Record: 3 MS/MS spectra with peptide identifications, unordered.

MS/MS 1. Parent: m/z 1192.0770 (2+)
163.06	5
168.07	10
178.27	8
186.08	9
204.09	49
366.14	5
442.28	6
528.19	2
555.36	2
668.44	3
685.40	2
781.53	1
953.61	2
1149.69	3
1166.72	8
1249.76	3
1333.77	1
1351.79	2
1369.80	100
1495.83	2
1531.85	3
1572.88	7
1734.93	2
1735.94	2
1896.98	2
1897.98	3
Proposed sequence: VN[+1216.4229]ATLLLGPLR
Probability: 90%
Mass error: -0.7 ppm | Order not fixed by the main ion series: V1-N2, A3-T4, G8-R11
Peaks accounted for: HexNAc-2H2O oxonium 168.07, HexNAc-H2O oxonium 186.08, HexNAc oxonium 204.09, HexHexNAc oxonium 366.14, y4 442.28, Hex2HexNAc oxonium 528.19, y5 555.36, y6 668.44, Y1^2 685.40, y7 781.53, y9 953.61, Y0 1166.72, Y1 1369.80, Y2 1572.88, Y3 1734.93, Y3+i 1735.94, Y4 1896.98, Y4+i 1897.98

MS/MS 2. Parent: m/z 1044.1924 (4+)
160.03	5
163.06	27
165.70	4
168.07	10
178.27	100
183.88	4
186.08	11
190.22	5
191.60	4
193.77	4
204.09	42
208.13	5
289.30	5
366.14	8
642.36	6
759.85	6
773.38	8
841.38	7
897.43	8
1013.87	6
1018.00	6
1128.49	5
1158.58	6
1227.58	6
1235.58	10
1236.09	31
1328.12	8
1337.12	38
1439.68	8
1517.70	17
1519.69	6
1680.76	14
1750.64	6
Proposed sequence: AN[+1702.5813]YSLQIYPDESHYFHSASLK with an M+1 precursor
Probability: 90%
Order not fixed by the main ion series: A1-S4, L5-Q6, P9-H13, H16-K21
Peaks accounted for: HexNAc-2H2O oxonium 168.07, HexNAc-H2O oxonium 186.08, HexNAc oxonium 204.09, HexHexNAc oxonium 366.14, y6 642.36, b13^2 759.85, b7-NH3 773.38, b14^2 841.38, y15^2 897.43, y17^2 1018.00, Y0^2 1235.58, Y0^2+i 1236.09, Y1^2 1337.12, y13 1517.70, Y3^2 1519.69, y14 1680.76

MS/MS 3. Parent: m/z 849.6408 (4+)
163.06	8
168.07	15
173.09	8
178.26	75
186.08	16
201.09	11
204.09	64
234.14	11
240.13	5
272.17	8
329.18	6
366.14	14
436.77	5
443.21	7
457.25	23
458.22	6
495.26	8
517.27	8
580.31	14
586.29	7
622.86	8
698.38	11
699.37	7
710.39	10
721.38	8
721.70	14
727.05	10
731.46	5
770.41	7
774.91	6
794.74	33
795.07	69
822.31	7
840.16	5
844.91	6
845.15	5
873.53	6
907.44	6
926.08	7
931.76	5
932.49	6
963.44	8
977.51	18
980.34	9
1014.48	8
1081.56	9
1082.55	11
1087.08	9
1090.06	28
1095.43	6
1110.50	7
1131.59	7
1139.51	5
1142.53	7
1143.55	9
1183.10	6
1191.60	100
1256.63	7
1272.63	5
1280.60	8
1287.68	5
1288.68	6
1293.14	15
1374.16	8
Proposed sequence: AELDLRPHGLGLFEN[+1216.4229]SSAPR
Probability: 90%
Mass error: -2.0 ppm | Order not fixed by the main ion series: A1-E2, L3-R6, P7-H8, L10-G11, L12-F13, S16-A18, P19-R20
Peaks accounted for: HexNAc-2H2O oxonium 168.07, a2 173.09, HexNAc-H2O oxonium 186.08, b2 201.09, HexNAc oxonium 204.09, y2 272.17, HexHexNAc oxonium 366.14, b9^2 495.26, y5 517.27, b11^2 580.31, b6 698.38, b13^2 710.39, Y0^3 727.05, b14^2 774.91, Y1^3 794.74, Y1^3+i 795.07, b8 932.49, Y0^2 1090.06, Y1^2 1191.60, Y2^2 1293.14, Y3^2 1374.16

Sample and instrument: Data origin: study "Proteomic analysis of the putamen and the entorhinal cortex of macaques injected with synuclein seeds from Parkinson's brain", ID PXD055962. Recorded for this sample: organism: Papio (baboon). Enzyme used for proteolysis: trypsin. MS instrument: Orbitrap Fusion Lumos | fragmentation: HCD.